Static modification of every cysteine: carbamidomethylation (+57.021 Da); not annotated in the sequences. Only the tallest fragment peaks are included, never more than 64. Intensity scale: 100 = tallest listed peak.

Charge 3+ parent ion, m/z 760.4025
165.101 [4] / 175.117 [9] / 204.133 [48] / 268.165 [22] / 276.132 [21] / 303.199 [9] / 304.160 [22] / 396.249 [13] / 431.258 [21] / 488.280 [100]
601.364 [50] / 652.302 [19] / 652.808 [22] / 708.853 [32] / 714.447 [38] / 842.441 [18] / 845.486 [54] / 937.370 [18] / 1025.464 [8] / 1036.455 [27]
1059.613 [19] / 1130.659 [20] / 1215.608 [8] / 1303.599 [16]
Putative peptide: FQAGDTWMVLATLMLLGGAVGK
Conf.: firm
Alternatives: n/a
Monoisotopic mass: 2278.1854 Da; Explained intensity: 68%; Bond coverage: 11 of 21; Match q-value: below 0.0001; Measured neutral mass: 2278.186 Da; Order not fixed by the main ion series: F1-Q2, A3-V9, T12-L13, G18-A19, G21-K22
Peaks accounted for:
y2 204.13
y3 303.20
y5 431.26
y6 488.28
y7 601.36
y8 714.45
y9 845.49
y11 1059.61
y12 1130.66
b2 276.13
b9 1036.46
b12-H2O 1303.60

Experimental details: Source organism: Pseudomonas putida KT2440. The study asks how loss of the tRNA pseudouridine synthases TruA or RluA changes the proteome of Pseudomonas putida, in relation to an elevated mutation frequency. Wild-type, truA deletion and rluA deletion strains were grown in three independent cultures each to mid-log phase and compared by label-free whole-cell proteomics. Experimental condition: strain: PaW85 (KT2440 isogenic); material: whole cells; genotype: truA deletion; medium: M9 glucose + casamino acids; time: mid-log phase. enzyme=trypsin. The instrument was LTQ Orbitrap XL.